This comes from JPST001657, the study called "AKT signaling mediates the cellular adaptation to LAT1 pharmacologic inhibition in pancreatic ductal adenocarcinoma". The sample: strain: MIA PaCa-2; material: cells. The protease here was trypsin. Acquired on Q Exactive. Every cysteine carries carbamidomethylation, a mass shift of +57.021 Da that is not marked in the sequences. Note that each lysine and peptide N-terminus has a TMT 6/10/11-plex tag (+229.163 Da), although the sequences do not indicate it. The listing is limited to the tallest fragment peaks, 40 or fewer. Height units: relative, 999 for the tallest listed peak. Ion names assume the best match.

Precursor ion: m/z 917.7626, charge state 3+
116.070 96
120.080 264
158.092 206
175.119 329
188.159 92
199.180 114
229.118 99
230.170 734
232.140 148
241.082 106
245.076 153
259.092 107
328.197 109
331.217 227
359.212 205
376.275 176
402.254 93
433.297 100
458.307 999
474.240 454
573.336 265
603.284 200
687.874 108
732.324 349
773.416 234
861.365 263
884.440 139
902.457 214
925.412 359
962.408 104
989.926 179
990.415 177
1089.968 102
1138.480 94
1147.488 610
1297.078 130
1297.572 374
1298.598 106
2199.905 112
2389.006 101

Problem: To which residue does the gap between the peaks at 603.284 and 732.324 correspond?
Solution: Taking the difference yields 129.040, in agreement with glutamate (E), residue mass 129.043.

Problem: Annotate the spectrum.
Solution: y1 (175.119); y2 (232.140); y4 (458.307); y5 (573.336); y7 (773.416); y8 (902.457); y10^2 (687.874); b1 (359.212); b2 (474.240); b3 (603.284); b4 (732.324); b5 (861.365); b6 (990.415); b11^2 (925.412); b12^2 (989.926); b14^2 (1089.968); b15^2 (1147.488); y1-17 (158.092); y3-17 (328.197); y8-18 (884.440); b15-18^2 (1138.480); a1 (331.217); a6 (962.408); int DL (229.118); int EE-18 (241.082); int DE (245.076); int EE (259.092); whole tag (230.170)

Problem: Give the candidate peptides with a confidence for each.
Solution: EDEEEEEEEKDEAEDLLGR - 0.99